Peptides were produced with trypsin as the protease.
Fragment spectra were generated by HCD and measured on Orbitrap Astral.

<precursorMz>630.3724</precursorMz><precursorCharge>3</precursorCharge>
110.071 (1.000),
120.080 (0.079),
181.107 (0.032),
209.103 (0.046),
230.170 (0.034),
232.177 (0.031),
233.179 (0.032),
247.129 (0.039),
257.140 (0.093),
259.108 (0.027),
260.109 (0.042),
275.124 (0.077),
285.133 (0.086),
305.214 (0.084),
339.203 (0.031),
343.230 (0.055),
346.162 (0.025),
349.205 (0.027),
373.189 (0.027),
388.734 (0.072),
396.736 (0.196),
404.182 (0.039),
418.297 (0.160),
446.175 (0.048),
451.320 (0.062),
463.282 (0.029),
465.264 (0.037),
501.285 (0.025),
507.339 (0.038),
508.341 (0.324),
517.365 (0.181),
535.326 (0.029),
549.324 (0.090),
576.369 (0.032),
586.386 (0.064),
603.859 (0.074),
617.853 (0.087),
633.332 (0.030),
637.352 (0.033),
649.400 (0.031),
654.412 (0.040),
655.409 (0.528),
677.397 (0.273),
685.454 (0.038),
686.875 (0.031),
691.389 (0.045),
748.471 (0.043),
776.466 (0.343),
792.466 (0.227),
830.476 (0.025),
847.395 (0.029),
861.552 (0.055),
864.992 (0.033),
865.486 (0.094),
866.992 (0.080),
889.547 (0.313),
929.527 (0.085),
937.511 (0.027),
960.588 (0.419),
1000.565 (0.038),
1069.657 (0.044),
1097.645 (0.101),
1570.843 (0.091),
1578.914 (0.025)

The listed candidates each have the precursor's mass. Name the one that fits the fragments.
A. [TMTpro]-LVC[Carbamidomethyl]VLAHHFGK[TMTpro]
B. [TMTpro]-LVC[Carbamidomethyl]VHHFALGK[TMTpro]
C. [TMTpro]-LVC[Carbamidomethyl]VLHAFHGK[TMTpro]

The peptide is [TMTpro]-LVC[Carbamidomethyl]VLAHHFGK[TMTpro] (A).

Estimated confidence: 0.99
Peak labels:
ion	m/z
imm(H)	110.071
imm(F)	120.080
int AH-CO	181.107
int AH	209.103
int HH-CO	247.129
int HF-CO	257.140
int HH	275.124
int HF	285.133
intact tag	305.214
int AHH	346.162
int C[Carbamidomethyl]VL	373.189
y4++	396.736
b1+	418.297
y1+	451.320
y5++	465.264
y2+	508.341
b2+	517.365
b7++	549.324
b8++	617.853
a3+	649.400
y3+	655.409
b3+	677.397
y9++	686.875
b9++	691.389
a4+	748.471
b4+	776.466
y4+	792.466
a5+	861.552
b5+	889.547
y5+	929.527
b6+	960.588
y6+	1000.565
b7+	1097.645